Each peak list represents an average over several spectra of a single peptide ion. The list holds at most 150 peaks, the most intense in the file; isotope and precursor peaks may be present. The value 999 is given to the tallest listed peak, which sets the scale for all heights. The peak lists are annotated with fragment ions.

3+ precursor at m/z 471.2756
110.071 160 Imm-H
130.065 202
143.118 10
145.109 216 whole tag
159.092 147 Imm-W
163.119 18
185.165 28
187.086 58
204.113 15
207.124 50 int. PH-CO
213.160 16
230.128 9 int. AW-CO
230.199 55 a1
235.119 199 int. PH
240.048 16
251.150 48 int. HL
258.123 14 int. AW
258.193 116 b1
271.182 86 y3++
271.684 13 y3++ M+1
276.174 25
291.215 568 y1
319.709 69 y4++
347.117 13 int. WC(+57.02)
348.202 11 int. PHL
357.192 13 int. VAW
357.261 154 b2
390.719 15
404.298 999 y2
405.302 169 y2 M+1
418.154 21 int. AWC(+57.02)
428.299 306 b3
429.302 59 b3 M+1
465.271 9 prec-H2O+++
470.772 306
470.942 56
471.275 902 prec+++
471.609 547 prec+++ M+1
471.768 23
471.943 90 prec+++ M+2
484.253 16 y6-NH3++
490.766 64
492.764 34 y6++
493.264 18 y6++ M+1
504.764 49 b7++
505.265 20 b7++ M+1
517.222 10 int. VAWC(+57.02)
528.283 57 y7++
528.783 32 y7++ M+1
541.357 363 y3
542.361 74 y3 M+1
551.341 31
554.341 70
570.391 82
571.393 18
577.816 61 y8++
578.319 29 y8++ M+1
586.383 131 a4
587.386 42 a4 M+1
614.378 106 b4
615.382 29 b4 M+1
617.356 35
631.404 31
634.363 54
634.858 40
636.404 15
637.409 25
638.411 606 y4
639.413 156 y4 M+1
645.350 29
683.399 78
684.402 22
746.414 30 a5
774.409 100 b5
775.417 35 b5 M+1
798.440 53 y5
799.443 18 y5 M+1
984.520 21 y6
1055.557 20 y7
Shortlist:
#1 (+144.10)-LVAWC(+57.02)PHLK(+144.10) (prob. 99%)
Molecular formula: C61[13C]6H106N16[15N]2O13S

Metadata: Source species: Plasmodium falciparum. Precursor fragmentation: HCD.